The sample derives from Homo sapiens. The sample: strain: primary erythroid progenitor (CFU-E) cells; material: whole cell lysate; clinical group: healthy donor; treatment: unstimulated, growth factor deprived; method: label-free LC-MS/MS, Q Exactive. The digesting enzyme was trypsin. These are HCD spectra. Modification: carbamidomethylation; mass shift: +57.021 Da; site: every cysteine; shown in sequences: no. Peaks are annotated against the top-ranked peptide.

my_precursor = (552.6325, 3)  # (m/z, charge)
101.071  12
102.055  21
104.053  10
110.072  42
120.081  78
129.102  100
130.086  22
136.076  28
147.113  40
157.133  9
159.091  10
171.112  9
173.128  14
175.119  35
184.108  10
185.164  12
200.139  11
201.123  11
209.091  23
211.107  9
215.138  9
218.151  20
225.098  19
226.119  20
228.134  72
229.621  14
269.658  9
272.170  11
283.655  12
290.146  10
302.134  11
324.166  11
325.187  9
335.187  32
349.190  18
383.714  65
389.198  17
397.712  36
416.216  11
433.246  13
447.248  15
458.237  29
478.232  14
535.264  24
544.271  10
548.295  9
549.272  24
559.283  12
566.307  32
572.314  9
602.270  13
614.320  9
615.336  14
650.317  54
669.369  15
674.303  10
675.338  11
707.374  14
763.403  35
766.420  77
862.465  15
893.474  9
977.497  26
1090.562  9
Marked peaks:
147.113	y1
218.151	y2
349.190	y3
478.232	y4
549.272	y5
650.317	y6
763.403	y7
862.465	y8
977.497	y9
614.320	y11^2
707.374	y13^2
566.307	b5
283.655	b5^2
397.712	b7^2
893.474	b8
447.248	b8^2
129.102	y1-18
130.086	y1-17
200.139	y2-18
201.123	y2-17
226.119	b2-17
325.187	b3-17
548.295	b5-18
389.198	b7-17^2
302.134	internal TAE
324.166	internal VSH
102.055	immonium E
104.053	immonium M
110.072	immonium H
Peptide call: NKVSHIDVITAEMAK (0.99)
Formula: C71H122N20O23S; Precursor error: +2.7 ppm; Bonds covered: 12 of 14; Source protein: Structural maintenance of chromosomes protein 3 (SMC3, Q9UQE7); Position in protein: 1193-1207; Taxon: Homo sapiens; Observed mass: 1654.876 Da; Stretches of unproven order: N1-K2, V3-S4